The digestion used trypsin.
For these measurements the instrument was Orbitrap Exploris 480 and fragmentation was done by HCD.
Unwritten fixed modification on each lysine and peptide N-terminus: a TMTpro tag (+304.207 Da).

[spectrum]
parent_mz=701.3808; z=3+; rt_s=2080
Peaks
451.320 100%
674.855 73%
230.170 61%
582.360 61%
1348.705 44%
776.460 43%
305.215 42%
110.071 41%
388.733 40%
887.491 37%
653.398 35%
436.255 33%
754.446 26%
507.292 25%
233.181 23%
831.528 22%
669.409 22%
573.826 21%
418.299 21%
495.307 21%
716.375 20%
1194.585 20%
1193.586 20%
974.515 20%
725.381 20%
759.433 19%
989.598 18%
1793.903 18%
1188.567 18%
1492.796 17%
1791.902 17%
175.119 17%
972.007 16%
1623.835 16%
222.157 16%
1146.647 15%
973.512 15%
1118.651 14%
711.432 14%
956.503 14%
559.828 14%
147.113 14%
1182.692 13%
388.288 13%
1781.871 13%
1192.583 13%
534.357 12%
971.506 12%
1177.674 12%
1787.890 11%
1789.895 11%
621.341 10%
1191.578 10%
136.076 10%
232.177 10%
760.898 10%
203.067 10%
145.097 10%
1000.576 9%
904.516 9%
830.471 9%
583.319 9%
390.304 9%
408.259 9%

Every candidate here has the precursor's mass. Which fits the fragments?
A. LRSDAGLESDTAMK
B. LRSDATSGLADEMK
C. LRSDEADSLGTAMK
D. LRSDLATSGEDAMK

Answer: A

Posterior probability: 99%
Matched peaks:
m/z 203.07: SD internal
m/z 305.22: tag ion
m/z 388.73: b4^2
m/z 390.30: a1
m/z 418.30: b1
m/z 451.32: y1
m/z 573.83: b8^2
m/z 582.36: y2
m/z 653.40: y3
m/z 674.86: b10^2
m/z 716.38: b11-H2O^2
m/z 725.38: b11^2
m/z 754.45: y4
m/z 759.43: b4-NH3
m/z 760.90: b12^2
m/z 776.46: b4
m/z 830.47: b5-NH3
m/z 887.49: b6-NH3
m/z 904.52: b6
m/z 956.50: y6
m/z 1000.58: b7-NH3
m/z 1118.65: a8
m/z 1146.65: b8
m/z 1348.71: b10